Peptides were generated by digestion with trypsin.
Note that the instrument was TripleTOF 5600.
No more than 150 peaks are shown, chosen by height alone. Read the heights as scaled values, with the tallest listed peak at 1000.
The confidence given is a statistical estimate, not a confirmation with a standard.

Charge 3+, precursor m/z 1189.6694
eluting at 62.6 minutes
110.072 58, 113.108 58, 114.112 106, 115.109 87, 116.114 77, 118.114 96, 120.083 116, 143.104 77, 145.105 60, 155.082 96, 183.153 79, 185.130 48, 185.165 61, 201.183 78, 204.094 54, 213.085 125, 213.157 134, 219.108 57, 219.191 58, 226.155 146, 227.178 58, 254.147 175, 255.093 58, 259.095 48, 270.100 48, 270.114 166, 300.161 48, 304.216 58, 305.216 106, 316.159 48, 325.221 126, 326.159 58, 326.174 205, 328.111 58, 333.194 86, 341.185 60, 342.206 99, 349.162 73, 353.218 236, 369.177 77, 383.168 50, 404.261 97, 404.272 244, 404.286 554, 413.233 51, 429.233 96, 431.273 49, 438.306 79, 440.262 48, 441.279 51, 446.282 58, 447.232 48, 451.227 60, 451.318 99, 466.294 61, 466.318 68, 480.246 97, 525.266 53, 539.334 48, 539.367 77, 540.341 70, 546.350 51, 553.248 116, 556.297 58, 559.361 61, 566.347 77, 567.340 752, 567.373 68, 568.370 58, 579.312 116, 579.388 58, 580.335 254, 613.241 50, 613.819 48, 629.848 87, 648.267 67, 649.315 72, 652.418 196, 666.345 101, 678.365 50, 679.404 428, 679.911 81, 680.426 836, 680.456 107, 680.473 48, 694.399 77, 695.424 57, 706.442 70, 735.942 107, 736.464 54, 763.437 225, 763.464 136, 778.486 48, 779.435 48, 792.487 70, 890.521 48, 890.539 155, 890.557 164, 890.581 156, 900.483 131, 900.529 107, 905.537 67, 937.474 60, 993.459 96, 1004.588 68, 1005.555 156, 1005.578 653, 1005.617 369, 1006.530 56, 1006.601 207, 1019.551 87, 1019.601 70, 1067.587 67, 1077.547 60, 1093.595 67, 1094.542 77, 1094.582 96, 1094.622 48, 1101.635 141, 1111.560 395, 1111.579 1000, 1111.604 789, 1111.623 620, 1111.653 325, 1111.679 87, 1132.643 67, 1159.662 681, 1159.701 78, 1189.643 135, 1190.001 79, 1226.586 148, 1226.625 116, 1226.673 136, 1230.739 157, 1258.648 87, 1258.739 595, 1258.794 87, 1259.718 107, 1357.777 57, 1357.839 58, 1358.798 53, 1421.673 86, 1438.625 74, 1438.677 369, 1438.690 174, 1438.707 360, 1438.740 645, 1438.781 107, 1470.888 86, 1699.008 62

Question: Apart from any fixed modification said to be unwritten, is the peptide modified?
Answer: Yes. Present: an iTRAQ 8-plex tag on the N-terminus.

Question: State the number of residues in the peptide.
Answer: Its length is 30 residues.

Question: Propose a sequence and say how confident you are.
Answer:
* [iTRAQ8plex]-VYLPIDPGVVLLDIAFVPDDPNHGFLLGTR - 99%

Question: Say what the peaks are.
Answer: 680.43 = b3, 1111.60 = y10, 567.34 = b2, 1159.66 = b8, 1005.58 = b6, 1258.74 = b9, 404.29 = b1, 1438.71 = y13, 353.22 = internal-PGVV, 763.44 = y7, 890.56 = b5, 1230.74 = a9, 1226.63 = y11, 579.31 = internal-PIDPGV, 553.25 = internal-PNHGF, 114.11 = reporter, 480.25 = internal-PIDPG, 118.11 = reporter, 1094.58 = y10-17, 115.11 = reporter, 333.19 = y3, 1470.89 = b11, 1421.67 = y13-17, 116.11 = reporter, 369.18 = internal-DPGV, 349.16 = internal-PNH, 1093.60 = y10-18, 1699.01 = b13, 559.36 = y5, 556.30 = y10^2, 110.07 = imm(H), 113.11 = reporter, 328.11 = internal-PDD, 579.39 = internal-PGVVLL, 1357.78 = b10, 613.82 = y11^2, 316.16 = y3-17

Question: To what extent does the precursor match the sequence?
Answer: theoretical_mz=1189.6570; error=+10.4 ppm.

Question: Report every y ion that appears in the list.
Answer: y3, y5, y7, y10, y11 and y13.

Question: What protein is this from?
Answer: Photosynthesis system II assembly factor Ycf48/Hcf136-like domain-containing protein (Ahy_B03g067815, A0A445A7Z3), residues 101 to 130; the same sequence is also encoded elsewhere (other genes: 1).